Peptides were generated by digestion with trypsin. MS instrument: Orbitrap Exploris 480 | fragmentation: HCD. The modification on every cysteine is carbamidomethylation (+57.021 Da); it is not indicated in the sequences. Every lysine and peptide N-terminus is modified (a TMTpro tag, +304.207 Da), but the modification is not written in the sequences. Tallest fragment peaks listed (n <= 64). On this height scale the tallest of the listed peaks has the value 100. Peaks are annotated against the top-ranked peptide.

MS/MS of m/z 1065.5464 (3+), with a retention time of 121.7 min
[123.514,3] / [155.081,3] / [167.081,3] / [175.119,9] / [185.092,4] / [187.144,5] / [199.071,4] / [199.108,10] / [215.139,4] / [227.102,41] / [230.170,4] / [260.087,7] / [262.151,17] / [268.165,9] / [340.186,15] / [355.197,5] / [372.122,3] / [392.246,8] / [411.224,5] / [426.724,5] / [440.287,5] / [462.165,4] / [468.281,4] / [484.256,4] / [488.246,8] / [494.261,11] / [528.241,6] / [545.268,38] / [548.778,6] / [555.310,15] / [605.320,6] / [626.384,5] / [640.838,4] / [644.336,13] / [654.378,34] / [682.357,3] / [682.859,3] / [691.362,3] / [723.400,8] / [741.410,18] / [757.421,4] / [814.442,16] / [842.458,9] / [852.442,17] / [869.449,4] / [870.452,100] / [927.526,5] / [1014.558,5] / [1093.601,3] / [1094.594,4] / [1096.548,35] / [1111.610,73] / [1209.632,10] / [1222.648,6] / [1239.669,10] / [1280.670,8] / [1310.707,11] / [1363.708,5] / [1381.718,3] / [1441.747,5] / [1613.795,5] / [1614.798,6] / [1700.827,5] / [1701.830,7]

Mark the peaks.
175.119 = y_1, 262.151 = y_2, 488.246 = y_4, 545.268 = y_5, 644.336 = y_6, 757.421 = y_7, 814.442 = y_8, 927.526 = y_9, 1014.558 = y_10, 1111.610 = y_11, 1239.669 = y_12, 1310.707 = y_13, 1441.747 = y_14, 1613.795 = y_16, 1700.827 = y_17, 392.246 = b_1, 555.310 = b_2, 654.378 = b_3, 741.410 = b_4, 870.452 = b_5, 1096.548 = b_7, 1209.632 = b_8, 1280.670 = b_9, 1381.718 = b_10, 528.241 = y_5-NH3, 1093.601 = y_11-H2O, 1094.594 = y_11-NH3, 1222.648 = y_12-NH3, 723.400 = b_4-H2O, 852.442 = b_5-H2O, 1363.708 = b_10-H2O, 626.384 = a_3, 842.458 = a_5, 155.081 = internal GP, 167.081 = internal PS-H2O, 185.092 = internal PS, 187.144 = internal TL-CO, 199.108 = internal EP-CO, 215.139 = internal TL, 227.102 = internal EP, 260.087 = internal SGD, 340.186 = internal PEL, 355.197 = internal PSLG, 411.224 = internal PELA, 468.281 = internal PSLGL, 1614.798 = y_16 isotope, 1701.830 = y_17 isotope

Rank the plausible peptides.
SYVSEPELATLSGDMAQPSLGLVGPESR
Estimated confidence: very high, 99%